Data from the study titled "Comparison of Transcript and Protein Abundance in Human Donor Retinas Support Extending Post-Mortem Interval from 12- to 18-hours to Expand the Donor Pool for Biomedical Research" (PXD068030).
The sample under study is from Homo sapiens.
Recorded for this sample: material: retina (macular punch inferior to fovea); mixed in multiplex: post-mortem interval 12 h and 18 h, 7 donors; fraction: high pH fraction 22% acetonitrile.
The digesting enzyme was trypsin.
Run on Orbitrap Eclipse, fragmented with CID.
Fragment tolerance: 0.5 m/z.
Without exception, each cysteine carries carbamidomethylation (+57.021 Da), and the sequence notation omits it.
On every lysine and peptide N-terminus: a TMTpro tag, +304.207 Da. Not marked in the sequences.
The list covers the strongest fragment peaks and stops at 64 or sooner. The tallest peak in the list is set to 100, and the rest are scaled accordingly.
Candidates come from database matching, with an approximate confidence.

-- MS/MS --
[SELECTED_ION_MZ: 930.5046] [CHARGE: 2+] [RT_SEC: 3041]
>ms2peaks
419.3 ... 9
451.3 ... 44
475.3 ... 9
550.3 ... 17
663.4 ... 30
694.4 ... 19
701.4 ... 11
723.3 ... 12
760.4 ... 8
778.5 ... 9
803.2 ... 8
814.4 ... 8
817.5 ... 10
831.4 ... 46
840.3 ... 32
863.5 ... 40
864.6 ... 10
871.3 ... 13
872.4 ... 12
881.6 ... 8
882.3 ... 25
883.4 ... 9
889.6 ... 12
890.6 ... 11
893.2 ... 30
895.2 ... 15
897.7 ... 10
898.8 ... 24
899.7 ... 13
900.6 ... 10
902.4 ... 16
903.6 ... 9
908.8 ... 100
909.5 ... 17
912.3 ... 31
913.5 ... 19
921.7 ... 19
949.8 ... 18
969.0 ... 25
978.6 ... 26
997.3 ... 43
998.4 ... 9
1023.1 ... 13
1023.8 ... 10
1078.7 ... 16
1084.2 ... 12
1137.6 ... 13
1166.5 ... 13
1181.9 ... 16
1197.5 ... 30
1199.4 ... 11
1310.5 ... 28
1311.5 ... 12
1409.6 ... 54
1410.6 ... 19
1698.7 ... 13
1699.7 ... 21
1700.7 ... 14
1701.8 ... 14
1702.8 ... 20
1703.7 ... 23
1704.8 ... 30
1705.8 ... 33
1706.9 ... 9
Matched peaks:
ion	m/z
b10	1409.6
y1	451.3
b6	997.3
y5	863.5
y3	663.4
b8	1197.5
b9	1310.5
y6	978.6
b5	882.3
b10 isotope	1410.6
parent-H2O++	921.7
y2	550.3
b9 isotope	1311.5
y5 isotope	864.6
b1	419.3
b6 isotope	998.4
b5 isotope	883.4
Best candidate: NSTCDDSILVK
Posterior probability: 99%
Explained intensity: 33%
Protein match: Hexokinase-1 (HK1, P19367)
Organism: Homo sapiens
Neutral mass: 1858.995 Da
Cleavage: one end was not made by the enzyme
Residues whose order the peaks leave open: S2-D5, S7-I8